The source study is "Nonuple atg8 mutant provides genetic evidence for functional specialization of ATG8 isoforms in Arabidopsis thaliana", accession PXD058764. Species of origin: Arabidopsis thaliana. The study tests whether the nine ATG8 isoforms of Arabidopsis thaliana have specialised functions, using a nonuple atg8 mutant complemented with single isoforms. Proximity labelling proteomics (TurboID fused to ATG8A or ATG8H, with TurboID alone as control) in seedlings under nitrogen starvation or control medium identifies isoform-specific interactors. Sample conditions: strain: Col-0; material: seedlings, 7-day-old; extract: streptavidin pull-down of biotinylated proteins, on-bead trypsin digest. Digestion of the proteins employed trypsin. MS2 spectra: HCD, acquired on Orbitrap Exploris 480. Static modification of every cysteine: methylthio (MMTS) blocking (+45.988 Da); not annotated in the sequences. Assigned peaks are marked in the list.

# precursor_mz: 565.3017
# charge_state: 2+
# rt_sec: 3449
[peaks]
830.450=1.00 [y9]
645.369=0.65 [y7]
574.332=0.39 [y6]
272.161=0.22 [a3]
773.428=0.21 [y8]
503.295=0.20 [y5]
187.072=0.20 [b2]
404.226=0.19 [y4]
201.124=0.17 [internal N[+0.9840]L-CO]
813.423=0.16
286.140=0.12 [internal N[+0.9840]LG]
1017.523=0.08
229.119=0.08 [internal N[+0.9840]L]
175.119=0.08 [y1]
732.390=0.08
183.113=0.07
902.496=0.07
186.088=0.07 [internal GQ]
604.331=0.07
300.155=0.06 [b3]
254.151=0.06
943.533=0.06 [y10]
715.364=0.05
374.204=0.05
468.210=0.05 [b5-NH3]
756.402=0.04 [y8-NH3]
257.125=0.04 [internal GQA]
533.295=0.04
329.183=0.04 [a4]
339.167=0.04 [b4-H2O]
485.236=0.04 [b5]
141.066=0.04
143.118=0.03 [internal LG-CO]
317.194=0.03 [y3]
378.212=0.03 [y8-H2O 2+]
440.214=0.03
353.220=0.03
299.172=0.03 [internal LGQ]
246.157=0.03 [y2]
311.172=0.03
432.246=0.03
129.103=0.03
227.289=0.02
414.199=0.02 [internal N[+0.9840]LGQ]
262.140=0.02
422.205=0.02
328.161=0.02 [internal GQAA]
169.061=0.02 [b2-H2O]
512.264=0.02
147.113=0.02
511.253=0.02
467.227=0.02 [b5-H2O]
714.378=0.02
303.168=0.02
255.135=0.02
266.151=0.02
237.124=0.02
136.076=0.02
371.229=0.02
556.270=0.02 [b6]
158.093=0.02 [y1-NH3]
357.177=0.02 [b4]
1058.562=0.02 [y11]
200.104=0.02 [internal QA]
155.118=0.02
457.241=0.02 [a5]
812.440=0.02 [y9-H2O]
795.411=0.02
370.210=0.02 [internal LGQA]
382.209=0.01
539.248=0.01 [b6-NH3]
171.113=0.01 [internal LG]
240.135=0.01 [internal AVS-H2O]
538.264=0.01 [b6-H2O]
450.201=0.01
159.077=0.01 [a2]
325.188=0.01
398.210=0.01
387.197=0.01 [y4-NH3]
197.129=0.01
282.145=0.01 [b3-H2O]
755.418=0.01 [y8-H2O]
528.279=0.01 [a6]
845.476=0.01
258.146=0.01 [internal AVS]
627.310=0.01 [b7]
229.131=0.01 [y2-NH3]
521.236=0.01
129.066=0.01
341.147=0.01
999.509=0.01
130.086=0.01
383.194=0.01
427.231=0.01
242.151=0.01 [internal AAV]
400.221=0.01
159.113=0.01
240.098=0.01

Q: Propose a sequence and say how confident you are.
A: AN[+0.9840]LGQAAVSAAR [near certain, 99%]

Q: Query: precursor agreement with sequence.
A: +0.1 ppm, based on a calculated m/z of 565.3016.

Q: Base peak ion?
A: You are looking at y9 at m/z 830.450, which corresponds to the last 9 residues (GQAAVSAAR), charge 1+.

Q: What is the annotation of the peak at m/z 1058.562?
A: Identity of m/z 1058.562: y11 - the last 11 residues (NLGQAAVSAAR), charge 1+.

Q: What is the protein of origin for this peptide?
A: Methylcrotonoyl-CoA carboxylase subunit alpha, mitochondrial (MCCA, Q42523), residues 289 to 300 (shared; other genes: 2).